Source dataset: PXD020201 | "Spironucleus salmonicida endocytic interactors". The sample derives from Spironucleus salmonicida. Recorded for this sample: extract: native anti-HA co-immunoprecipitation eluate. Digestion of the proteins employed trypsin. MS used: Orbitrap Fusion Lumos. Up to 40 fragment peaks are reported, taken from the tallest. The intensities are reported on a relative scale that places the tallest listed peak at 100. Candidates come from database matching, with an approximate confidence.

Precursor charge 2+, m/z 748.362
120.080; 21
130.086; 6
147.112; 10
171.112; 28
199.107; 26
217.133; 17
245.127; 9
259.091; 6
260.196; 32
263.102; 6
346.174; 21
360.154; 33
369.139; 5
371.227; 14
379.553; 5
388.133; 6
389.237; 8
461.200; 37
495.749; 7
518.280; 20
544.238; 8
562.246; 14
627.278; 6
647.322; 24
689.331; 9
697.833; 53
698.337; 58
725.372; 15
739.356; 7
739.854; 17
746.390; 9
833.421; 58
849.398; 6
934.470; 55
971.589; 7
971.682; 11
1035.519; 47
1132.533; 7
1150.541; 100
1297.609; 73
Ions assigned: Imm-F = 120.080; y1-NH3 = 130.086; y1 = 147.112; a2 = 171.112; b2 = 199.107; internal-PF-CO = 217.133; internal-PF = 245.127; internal-EE = 259.091; y2 = 260.196; internal-FD = 263.102; b3 = 346.174; internal-PFD = 360.154; y3-H2O = 371.227; internal-EEE = 388.133; y3 = 389.237; b4 = 461.200; y4 = 518.280; b5-H2O = 544.238; b5 = 562.246; y5 = 647.322; y12(2+) = 697.833; y12(2+) 13C = 698.337; precursor-H2O(2+) = 739.356; y6 = 746.390; y7 = 833.421; b8 = 849.398; y8 = 934.470; y9 = 1035.519; y10-H2O = 1132.533; y10 = 1150.541; y11 = 1297.609
Top hit: TPFDTTSVEEEIK
P(correct): 0.99
Calculated monoisotopic mass: 1494.7090 Da
Intensity explained: 91%
Backbone bonds with an ion: 12 of 12
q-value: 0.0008
From protein: 26S protease regulatory subunit 7 (SS50377_18180, V6LF52)
Species: Spironucleus salmonicida
Neutral mass: 1494.709 Da
Order not shown by the fragments: none